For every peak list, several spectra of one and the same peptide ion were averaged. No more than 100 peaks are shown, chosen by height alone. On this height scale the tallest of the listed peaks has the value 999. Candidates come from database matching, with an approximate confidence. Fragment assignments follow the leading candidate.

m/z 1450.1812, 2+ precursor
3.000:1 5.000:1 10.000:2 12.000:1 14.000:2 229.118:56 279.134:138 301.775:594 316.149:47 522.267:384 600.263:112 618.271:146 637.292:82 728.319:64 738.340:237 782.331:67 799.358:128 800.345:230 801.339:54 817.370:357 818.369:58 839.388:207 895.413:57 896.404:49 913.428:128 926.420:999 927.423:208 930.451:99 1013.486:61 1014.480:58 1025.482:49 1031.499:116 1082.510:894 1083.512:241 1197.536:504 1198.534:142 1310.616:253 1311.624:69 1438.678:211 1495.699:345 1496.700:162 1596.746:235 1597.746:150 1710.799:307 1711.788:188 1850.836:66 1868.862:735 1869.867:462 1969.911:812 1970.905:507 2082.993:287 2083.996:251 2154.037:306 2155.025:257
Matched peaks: 279.134 y2 +PY, 522.267 y4 +RS, 637.292 y5 +D, 738.340 y6 +T, 839.388 y7 +T, 926.420 y8 +S, 1025.482 y9 +V, 1082.510 y10 +G, 1197.536 y11 +D, 1310.616 y12 +I, 1438.678 y14 +GA, 1495.699 y15 +G, 1596.746 y16 +T, 1710.799 y17 +N, 1868.862 y19 +GT, 1969.911 y20 +T, 2082.993 y21 +L, 2154.037 y22 +A, 229.118 b2 +DL, 316.149 b3 +S, 618.271 b6 +SNT, 817.370 b8 +QA, 930.451 b9 +L, 1031.499 b10 +T, 1850.836 y19-18, 600.263 b6-18, 728.319 b7-18, 799.358 b8-18, 800.345 b8-17, 913.428 b9-17, 1013.486 b10-18, 801.339 b8-17 13C, 818.369 b8 13C, 927.423 y8 13C, 1014.480 b10-18 13C, 1083.512 y10 13C, 1198.534 y11 13C, 1311.624 y12 13C, 1496.700 y15 13C, 1597.746 y16 13C, 1711.788 y17 13C, 1869.867 y19 13C, 1970.905 y20 13C, 2083.996 y21 13C, 2155.025 y22 13C
Best match: DLSSNTQALTGTNTGGAIDGVSTTDRSPY
Estimated probability: 99%
Elemental formula: C118H191N35O50
Theoretical neutral mass: 2898.3479 Da
Bonds covered: 21 of 28
Organism: Escherichia coli
Residues whose order the peaks leave open: D1-L2, S4-T6, G11-T12, G16-A17, R26-S27, P28-Y29

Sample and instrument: The sample is from Escherichia coli. Fragmentation used: HCD.